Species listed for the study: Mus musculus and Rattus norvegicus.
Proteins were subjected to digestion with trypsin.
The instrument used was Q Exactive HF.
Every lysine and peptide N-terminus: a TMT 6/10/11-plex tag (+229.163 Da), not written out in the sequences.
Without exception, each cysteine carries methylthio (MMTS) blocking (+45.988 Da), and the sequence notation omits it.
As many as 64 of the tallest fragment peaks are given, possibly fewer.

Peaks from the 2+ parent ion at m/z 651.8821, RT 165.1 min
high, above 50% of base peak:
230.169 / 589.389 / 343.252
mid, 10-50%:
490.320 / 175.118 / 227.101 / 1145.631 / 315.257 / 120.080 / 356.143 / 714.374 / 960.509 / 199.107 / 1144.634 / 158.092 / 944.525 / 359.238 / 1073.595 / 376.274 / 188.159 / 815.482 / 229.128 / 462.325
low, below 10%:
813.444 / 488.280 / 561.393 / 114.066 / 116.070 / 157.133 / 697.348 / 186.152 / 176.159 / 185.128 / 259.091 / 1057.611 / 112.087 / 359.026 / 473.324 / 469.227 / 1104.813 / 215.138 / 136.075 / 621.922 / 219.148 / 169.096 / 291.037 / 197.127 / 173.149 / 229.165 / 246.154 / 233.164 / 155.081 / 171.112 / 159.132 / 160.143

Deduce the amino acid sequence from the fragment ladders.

With m/z 651.8821 and charge 2+, the precursor has a neutral mass of 1301.750 Da.

Reading the y ions from the C-terminus, with water plus a proton (19.018) as the start:
y1 175.118: +156.100 = R
y2 246.154: +71.036 = A
y3 359.238: +113.084 = L/I
y4 488.280: +129.042 = E
y6 714.374: +226.094 = a gap that fits E + P (order open)
y7 813.444: +99.070 = V
y8 960.509: +147.065 = F
Spacing between the final y ion and MH+: 342.25 = L/I with the terminal +229.16

b series | from N-terminus | start H+ (1.007):
b1 343.252: +342.245 = L/I with the terminal +229.16
b2 490.320: +147.068 = F
b3 589.389: +99.069 = V
b5 815.482: +226.093 = a gap that fits E + P (order open)
b6 944.525: +129.043 = E
b7 1057.611: +113.086 = L/I
Gap between the last b ion and the whole peptide (MH+, less water): 227.14 = a gap that fits A + R, or L/I + N, or Q + V (order open)

These singly charged ions give only part of the sequence: LFV<226.093>ELAR. Leu and Ile weigh the same, so both are written L.

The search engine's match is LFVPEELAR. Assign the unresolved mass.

PE accounts for the 226.093 gap (calc. 226.095).
The whole peptide comes to 1301.755 Da, against 1301.750 measured.

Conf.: 0.99
Labelled peaks: y1 = 175.118 | y2 = 246.154 | y3 = 359.238 | y4 = 488.280 | y6 = 714.374 | y7 = 813.444 | y8 = 960.509 | b1 = 343.252 | b2 = 490.320 | b3 = 589.389 | b5 = 815.482 | b6 = 944.525 | b7 = 1057.611 | y1-NH3 = 158.092 | y2-NH3 = 229.128 | y6-NH3 = 697.348 | a1 = 315.257 | a2 = 462.325 | a3 = 561.393 | int LA-CO = 157.133 | int LA = 185.128 | int VP = 197.127 | int PE-CO = 199.107 | int PE = 227.101 | int EE = 259.091 | int PEE = 356.143 | int PEEL = 469.227 | imm(R-NH3) = 112.087 | imm(F) = 120.080 | intact tag = 230.169